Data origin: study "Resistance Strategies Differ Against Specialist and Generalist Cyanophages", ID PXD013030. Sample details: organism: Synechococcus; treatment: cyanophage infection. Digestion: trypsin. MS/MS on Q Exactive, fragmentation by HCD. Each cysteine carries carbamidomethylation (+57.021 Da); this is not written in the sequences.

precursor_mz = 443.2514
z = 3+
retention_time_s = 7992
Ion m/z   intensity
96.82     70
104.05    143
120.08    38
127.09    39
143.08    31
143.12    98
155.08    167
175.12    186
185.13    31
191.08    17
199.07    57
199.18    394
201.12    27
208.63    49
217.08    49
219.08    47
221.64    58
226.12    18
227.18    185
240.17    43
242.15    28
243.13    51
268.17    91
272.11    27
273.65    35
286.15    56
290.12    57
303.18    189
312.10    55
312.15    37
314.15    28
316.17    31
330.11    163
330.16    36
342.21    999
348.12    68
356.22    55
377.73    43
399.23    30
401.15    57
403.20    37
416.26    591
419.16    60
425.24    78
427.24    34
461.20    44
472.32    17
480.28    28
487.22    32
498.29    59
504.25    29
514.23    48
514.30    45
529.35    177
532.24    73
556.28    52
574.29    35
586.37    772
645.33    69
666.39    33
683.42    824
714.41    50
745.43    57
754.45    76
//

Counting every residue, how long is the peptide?
The peptide is 12 residues long.

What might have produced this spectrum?
LIESMAPGIIQR (99%)

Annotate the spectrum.
Imm-M at 104.05; internal PG-CO at 127.09; internal PG at 155.08; y1 at 175.12; internal SM-CO at 191.08; internal ES-H2O at 199.07; a2 at 199.18; y3^2 at 208.63; internal ES at 217.08; internal SM at 219.08; internal APG at 226.12; b2 at 227.18; internal IQ at 242.15; internal IE at 243.13; internal PGI at 268.17; internal SMA-H2O at 272.11; y2-NH3 at 286.15; internal SMA at 290.12; y2 at 303.18; internal IES-H2O at 312.15; internal ESM-H2O at 330.11; internal IES at 330.16; y6^2 at 342.21; internal ESM at 348.12; b3 at 356.22; y7^2 at 377.73; y3-NH3 at 399.23; y3 at 416.26; internal ESMA at 419.16; b4-H2O at 425.24; internal IESM at 461.20; y4 at 529.35; b5-H2O at 556.28; b5 at 574.29; y5 at 586.37; b6 at 645.33; y6-NH3 at 666.39; y6 at 683.42; y7 at 754.45

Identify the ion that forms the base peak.
For m/z 342.21, the assignment is y6^2: the last 6 residues (PGIIQR), charge 2+.

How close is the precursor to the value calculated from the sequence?
Calculation gives m/z 443.2516, hence an error of -0.4 ppm.